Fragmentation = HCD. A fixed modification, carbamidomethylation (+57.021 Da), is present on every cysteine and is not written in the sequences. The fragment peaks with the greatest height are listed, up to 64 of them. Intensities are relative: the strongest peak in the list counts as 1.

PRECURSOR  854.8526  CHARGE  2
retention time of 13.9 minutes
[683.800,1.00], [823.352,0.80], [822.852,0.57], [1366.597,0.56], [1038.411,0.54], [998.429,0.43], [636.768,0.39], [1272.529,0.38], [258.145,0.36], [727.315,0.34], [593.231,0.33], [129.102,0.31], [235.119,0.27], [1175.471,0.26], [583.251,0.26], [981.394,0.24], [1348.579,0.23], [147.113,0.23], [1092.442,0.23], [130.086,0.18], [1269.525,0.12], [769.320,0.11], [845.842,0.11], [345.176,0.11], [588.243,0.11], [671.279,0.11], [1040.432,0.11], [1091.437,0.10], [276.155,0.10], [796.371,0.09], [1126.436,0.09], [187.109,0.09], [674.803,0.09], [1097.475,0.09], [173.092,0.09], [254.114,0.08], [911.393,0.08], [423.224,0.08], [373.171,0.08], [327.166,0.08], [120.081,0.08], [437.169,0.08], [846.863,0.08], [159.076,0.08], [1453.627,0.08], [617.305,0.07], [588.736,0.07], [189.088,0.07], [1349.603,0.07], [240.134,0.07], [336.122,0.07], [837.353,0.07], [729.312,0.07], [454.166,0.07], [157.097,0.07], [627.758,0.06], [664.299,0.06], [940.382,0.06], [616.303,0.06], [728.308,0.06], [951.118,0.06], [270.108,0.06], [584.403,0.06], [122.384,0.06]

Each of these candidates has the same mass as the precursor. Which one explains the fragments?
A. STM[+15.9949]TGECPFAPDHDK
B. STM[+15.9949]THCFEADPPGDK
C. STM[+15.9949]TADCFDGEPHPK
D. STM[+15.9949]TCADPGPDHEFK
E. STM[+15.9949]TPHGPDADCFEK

Answer: E

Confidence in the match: 99%
Marked peaks: 147.113 is y1; 276.155 is y2; 423.224 is y3; 583.251 is y4; 769.320 is y6; 981.394 is y8; 1038.411 is y9; 1175.471 is y10; 588.243 is y10²⁺; 1272.529 is y11; 636.768 is y11²⁺; 189.088 is b2; 336.122 is b3; 437.169 is b4; 671.279 is b6; 728.308 is b7; 940.382 is b9; 1126.436 is b11; 129.102 is y1-H2O; 130.086 is y1-NH3; 258.145 is y2-H2O; 627.758 is y11-H2O²⁺; 373.171 is b4-CH4SO; 822.852 is precursor-CH4SO²⁺; 845.842 is precursor-H2O²⁺; 270.108 is GPD internal; 120.081 is Imm-F; 823.352 is precursor-CH4SO²⁺ isotope